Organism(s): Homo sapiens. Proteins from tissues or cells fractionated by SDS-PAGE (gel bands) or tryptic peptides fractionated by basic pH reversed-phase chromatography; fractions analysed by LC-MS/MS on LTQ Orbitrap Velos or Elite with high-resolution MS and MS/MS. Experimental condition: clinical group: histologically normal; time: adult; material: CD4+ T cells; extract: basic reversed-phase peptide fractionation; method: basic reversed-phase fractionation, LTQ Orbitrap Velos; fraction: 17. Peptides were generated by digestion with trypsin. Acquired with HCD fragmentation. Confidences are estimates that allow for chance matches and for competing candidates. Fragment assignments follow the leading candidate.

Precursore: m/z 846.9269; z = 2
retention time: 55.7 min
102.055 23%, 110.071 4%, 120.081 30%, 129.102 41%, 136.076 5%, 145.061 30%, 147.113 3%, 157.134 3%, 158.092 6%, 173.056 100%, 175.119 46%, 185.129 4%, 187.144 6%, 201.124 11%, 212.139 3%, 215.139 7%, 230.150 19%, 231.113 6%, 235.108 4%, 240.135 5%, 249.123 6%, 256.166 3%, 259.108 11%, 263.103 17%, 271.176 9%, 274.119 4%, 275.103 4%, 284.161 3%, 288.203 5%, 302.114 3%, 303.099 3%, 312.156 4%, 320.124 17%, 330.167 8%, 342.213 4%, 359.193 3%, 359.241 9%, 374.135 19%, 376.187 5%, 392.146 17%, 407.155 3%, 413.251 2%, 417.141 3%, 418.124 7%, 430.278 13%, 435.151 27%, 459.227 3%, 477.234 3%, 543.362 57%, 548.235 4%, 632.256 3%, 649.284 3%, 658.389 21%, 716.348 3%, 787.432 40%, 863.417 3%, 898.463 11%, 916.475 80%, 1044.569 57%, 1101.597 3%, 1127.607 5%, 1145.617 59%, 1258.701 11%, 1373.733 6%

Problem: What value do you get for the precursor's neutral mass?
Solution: The neutral mass is 1691.839 Da, from (m/z − 1.00728) × 2.

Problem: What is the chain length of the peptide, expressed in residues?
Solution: A total of 14 residues.

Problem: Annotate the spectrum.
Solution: {"b1": 173.056, "y8": 916.475, "y10": 1145.617, "y9": 1044.569, "y5": 543.362, "y1": 175.119, "y7": 787.432, "a1": 145.061, "imm. F": 120.081, "b3": 435.151, "imm. E": 102.055, "y6": 658.389, "internal TK": 230.150, "b2": 320.124, "internal FD": 263.103, "y4": 430.278, "y11": 1258.701, "y8-H2O": 898.463, "y2-NH3": 271.176, "y3": 359.241, "internal DLT": 330.167, "internal LT": 215.139, "y1-NH3": 158.092, "internal LT-CO": 187.144, "y12": 1373.733, "internal FDL": 376.187, "y2": 288.203, "y10-H2O": 1127.607, "b4": 548.235, "y3-NH3": 342.213, "internal DLT-H2O": 312.156, "internal LA": 185.129, "internal FD-CO": 235.108, "internal TK-H2O": 212.139, "b2-H2O": 302.114, "internal LAA": 256.166, "a3": 407.155, "b5": 649.284, "internal FDLT": 477.234, "internal TKE": 359.193, "b3-H2O": 417.141, "internal LA-CO": 157.134, "y4-NH3": 413.251}

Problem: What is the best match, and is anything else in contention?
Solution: [Carbamyl]-EFDLTKEEDLAALR
Confidence: 99%

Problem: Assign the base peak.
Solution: m/z 173.056 is labelled b1, which refers to the first residue (E), charge 1+.

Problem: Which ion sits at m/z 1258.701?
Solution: The peak at m/z 1258.701 is the ion y11, which here means the last 11 residues (LTKEEDLAALR), charge 1+.

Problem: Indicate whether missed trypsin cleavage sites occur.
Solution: missed=1; after K6.

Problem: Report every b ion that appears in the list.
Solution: b1, b2, b3, b4 and b5.